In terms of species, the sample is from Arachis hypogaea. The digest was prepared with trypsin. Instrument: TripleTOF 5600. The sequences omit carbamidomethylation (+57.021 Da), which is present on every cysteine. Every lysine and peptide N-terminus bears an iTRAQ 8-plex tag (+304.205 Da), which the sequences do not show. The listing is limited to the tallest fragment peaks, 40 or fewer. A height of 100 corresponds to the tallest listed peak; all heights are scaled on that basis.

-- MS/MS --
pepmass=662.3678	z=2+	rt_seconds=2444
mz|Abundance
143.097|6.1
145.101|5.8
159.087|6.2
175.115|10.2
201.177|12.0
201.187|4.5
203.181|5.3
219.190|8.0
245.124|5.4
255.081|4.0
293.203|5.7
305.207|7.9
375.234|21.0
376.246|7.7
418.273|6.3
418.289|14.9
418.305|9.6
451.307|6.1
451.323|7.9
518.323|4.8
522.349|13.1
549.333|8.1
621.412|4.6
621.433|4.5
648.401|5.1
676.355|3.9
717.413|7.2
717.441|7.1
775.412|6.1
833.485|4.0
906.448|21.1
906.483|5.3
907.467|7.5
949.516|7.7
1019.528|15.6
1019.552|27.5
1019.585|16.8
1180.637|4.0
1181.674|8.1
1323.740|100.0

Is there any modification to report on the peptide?
No modifications to list.

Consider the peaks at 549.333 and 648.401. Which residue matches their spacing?
The two peaks differ by 99.068; this matches valine (V), residue mass 99.068.

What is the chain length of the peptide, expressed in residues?
8 residues in total.

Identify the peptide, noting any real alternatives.
LMVWDLSR - 0.99

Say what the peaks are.
y2-NH3 (245.12), y3 (375.23), b1 (418.29), b2 (549.33), b3 (648.40), y5 (676.36), y6 (775.41), y7 (906.45), b5 (949.52), precursor (1323.74)

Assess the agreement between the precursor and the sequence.
The calculated m/z equals 662.3734; accordingly, the error equals -8.5 ppm.

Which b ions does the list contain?
b1, b2, b3 and b5.

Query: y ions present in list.
y3, y5, y6 and y7.

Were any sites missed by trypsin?
None.